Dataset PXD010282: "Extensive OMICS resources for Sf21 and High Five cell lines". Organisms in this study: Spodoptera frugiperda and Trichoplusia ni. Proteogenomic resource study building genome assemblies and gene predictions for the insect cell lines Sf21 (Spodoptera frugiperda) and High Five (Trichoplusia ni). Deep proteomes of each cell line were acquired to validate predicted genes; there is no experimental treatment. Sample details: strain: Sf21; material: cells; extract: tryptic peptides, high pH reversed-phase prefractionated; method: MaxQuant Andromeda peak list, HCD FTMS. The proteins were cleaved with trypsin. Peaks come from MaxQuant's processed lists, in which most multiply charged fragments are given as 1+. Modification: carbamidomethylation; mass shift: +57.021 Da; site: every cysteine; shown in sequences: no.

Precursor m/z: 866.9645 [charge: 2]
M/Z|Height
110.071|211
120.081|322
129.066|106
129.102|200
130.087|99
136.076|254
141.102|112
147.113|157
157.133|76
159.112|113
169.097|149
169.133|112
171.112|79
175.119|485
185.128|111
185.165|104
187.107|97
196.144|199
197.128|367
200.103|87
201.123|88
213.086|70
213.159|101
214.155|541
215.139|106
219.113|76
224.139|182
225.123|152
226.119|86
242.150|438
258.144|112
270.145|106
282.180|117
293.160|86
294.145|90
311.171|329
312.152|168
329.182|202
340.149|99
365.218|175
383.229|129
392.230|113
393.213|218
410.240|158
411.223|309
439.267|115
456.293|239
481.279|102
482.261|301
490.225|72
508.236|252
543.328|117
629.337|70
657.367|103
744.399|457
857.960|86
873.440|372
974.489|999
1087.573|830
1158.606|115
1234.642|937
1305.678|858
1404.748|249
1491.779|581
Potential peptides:
1) QLSVAFLTESNSPAIR 0.99
PTMs: none
Calculated mass: 1731.9155 Da
Precursor mass error: -0.6 ppm
Intensity explained: 77%
Cleavages seen: 12 of 15
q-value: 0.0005
Source protein: Serine/threonine-protein kinase TOR (LOC118271657, A0A2H1WT43)
Precursor neutral mass: 1731.914 Da
Ions assigned: {"y9+": 974.489, "y11+": 1234.642, "y12+": 1305.678, "y10+": 1087.573, "y14+": 1491.779, "a2+": 214.155, "y1+": 175.119, "y7+": 744.399, "b2+": 242.150, "y8+": 873.440, "internal LT-H2O": 197.128, "b3-H2O+": 311.171, "imm F": 120.081, "b4-NH3+": 411.223, "b5-NH3+": 482.261, "y13+": 1404.748, "y4+": 456.293, "b3+": 329.182, "b2-H2O+": 224.139, "b3-NH3+": 312.152, "b4-H2O+": 410.240, "b2-NH3+": 225.123, "internal PA": 169.097, "internal PAI": 282.180, "y5+": 543.328, "y4-NH3+": 439.267, "internal SV-CO": 159.112, "internal PA-CO": 141.102, "internal SVA": 258.144, "internal AI": 185.128, "internal LT": 215.139, "y6+": 657.367, "b5-H2O+": 481.279, "internal SV": 187.107, "internal LS": 201.123, "prec-H2O++": 857.960, "internal VA": 171.112, "internal AF": 219.113, "internal AI-CO": 157.133}